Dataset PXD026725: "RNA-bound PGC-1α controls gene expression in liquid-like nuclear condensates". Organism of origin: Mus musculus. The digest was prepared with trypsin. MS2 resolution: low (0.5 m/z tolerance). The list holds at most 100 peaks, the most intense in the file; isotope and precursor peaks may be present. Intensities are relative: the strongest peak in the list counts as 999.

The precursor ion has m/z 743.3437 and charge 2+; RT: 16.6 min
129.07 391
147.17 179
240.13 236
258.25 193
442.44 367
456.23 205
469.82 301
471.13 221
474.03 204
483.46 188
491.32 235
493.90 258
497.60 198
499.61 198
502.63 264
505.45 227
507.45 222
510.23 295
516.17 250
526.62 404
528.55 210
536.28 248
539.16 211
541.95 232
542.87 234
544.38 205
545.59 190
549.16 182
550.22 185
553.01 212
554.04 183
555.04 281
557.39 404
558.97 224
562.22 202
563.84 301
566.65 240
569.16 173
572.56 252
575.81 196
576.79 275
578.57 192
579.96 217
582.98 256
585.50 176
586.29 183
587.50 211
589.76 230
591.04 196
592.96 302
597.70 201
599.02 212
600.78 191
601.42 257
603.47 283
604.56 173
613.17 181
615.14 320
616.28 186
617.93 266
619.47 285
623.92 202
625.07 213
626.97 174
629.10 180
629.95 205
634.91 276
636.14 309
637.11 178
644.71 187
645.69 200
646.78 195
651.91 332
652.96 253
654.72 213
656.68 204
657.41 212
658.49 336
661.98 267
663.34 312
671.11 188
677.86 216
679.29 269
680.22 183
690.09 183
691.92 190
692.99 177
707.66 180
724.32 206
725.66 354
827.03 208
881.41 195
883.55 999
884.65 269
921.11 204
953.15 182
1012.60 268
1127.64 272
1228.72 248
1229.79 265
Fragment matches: 883.55 = y7 | 442.44 = y7^2 | 615.14 = y10^2 | 603.47 = b5 | 1127.64 = y9 | 884.65 = y7 M+1 | 1012.60 = y8 | 1228.72 = y10 | 240.13 = b2-H2O | 657.41 = y5 | 528.55 = y4 | 456.23 = b4-H2O | 258.25 = b2 | 586.29 = b5-NH3
Shortlist:
1) EQTDEPEEKQPR	99%
Molecular formula: C60H96N18O26
Share of listed intensity explained: 18%
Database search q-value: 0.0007
Neutral mass: 1484.673 Da
Order not shown by the fragments: E1-Q2, P6-E7, K9-R12